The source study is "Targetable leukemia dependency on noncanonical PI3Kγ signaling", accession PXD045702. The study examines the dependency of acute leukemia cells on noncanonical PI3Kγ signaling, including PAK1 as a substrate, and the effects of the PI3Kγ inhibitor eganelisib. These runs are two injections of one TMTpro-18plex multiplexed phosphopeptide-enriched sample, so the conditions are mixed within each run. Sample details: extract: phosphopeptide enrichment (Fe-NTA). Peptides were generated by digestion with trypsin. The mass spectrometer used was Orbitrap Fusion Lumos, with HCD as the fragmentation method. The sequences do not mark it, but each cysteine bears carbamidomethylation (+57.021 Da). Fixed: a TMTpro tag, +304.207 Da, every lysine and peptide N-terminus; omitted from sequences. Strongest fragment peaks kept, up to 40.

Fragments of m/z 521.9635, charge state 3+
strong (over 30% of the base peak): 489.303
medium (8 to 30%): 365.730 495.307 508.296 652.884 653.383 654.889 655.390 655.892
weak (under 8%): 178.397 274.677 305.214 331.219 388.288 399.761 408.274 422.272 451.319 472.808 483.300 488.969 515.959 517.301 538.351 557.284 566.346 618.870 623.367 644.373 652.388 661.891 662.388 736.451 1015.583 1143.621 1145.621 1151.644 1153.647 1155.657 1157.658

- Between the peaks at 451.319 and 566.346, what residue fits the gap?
  The spacing comes out at 115.027. That corresponds to aspartate (D), residue mass 115.027.

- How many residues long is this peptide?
  Length: 8 residues.

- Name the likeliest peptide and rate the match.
  RSLS[+79.9663]LGDK
Probability: 98%

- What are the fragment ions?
  b2++	274.677
whole tag	305.214
b3++	331.219
b4-H3PO4++	365.730
b5-H3PO4++	422.272
y1	451.319
precursor-H3PO4+++	489.303
b7-H3PO4++	508.296
precursor-H2O+++	515.959
b7++	557.284
y2	566.346
y3	623.367
y4	736.451
b7-H3PO4	1015.583

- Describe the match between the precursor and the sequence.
  The expected m/z is 521.9632, making the error +0.5 ppm.

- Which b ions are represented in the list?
  b2, b3 and b7.

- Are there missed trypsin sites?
  Cleavage did not occur after R1; the total is 1.

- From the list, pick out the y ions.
  y1, y2, y3 and y4.